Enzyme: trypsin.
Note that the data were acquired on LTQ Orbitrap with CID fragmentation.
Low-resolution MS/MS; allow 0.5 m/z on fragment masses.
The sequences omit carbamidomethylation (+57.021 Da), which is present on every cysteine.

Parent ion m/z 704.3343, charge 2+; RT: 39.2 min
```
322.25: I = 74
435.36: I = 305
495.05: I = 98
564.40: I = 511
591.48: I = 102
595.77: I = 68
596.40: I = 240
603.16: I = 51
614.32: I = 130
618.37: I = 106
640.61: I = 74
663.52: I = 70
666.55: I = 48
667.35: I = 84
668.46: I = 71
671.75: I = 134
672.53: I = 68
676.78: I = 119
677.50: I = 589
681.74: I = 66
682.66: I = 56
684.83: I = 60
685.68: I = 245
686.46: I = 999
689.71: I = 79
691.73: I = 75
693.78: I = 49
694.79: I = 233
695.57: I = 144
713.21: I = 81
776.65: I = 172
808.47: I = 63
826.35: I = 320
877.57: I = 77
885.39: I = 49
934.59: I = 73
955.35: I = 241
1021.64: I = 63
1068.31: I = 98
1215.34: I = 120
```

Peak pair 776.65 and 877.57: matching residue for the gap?
The distance between the peaks is 100.92, which fits the residue mass of threonine (T), 101.05.

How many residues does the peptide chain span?
Residues: 12.

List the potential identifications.
EPCSGTVLELM(ox)R [firm]

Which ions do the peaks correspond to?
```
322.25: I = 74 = y2
435.36: I = 305 = y3
495.05: I = 98 = none
564.40: I = 511 = y4
591.48: I = 102 = y10 2+
595.77: I = 68 = none
596.40: I = 240 = none
603.16: I = 51 = none
614.32: I = 130 = b6-H2O
618.37: I = 106 = none
640.61: I = 74 = none
663.52: I = 70 = none
666.55: I = 48 = none
667.35: I = 84 = none
668.46: I = 71 = none
671.75: I = 134 = none
672.53: I = 68 = none
676.78: I = 119 = none
677.50: I = 589 = y5
681.74: I = 66 = none
682.66: I = 56 = none
684.83: I = 60 = none
685.68: I = 245 = none
686.46: I = 999 = none
689.71: I = 79 = none
691.73: I = 75 = none
693.78: I = 49 = none
694.79: I = 233 = none
695.57: I = 144 = none
713.21: I = 81 = none
776.65: I = 172 = y6
808.47: I = 63 = none
826.35: I = 320 = none
877.57: I = 77 = y7
885.39: I = 49 = none
934.59: I = 73 = y8
955.35: I = 241 = none
1021.64: I = 63 = y9
1068.31: I = 98 = none
1215.34: I = 120 = none
```